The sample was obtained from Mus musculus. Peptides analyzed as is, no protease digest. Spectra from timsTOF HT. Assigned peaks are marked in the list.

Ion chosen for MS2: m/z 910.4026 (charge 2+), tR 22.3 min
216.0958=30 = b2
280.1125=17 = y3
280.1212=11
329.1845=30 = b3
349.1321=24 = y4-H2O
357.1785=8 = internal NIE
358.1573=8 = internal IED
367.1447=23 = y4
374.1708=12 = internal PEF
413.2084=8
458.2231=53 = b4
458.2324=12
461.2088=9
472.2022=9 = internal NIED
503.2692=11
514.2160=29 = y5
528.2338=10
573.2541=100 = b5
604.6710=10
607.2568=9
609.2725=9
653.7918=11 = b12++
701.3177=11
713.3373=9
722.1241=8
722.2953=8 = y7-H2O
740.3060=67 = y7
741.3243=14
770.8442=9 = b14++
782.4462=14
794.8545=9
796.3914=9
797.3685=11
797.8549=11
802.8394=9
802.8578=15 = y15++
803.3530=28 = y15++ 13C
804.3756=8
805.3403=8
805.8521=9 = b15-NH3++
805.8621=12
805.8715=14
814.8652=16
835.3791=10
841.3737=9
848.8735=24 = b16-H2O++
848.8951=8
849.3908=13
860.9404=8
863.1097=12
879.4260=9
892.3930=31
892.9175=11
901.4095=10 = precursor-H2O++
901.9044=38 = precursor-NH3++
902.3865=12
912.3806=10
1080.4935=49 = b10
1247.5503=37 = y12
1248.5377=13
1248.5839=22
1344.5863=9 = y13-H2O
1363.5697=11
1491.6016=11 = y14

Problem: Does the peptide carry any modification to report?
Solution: Modifications to report: none.

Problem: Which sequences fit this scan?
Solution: TNIEDPSSHVPEFSSSS
ID confidence: firm
Next best: nothing close

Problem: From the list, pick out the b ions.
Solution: b2, b3, b4, b5, b10, b12 and b14.